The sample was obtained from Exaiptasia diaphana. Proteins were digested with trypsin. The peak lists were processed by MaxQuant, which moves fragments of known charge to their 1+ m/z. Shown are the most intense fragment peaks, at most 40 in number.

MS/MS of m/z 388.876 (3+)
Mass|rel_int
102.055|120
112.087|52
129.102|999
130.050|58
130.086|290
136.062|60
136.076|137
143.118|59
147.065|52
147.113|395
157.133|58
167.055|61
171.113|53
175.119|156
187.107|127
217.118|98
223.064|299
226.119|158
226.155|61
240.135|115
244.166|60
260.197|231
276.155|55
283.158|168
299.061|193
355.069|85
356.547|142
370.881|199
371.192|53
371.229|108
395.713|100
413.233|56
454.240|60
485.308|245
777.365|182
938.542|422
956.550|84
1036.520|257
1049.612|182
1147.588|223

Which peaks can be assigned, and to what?
mz,ion
147.113,y1
260.197,y2
485.308,y4
1036.520,y8
777.365,b6
129.102,y1-H2O
130.086,y1-NH3
371.229,y3-NH3
413.233,y7-H3PO4^2
938.542,y8-H3PO4
112.087,imm. R-NH3

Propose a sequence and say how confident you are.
{"KLDRS[Phospho]PQLK": "secure, 99%"}

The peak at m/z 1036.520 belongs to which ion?
You are looking at y8 at m/z 1036.520, which corresponds to the last 8 residues (LDRSPQLK), charge 1+.

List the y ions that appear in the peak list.
y1, y2, y4 and y8.

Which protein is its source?
Katanin p80 WD40 repeat-containing subunit B1 (KATNB1, A0A913XQS5), residues 402 to 410.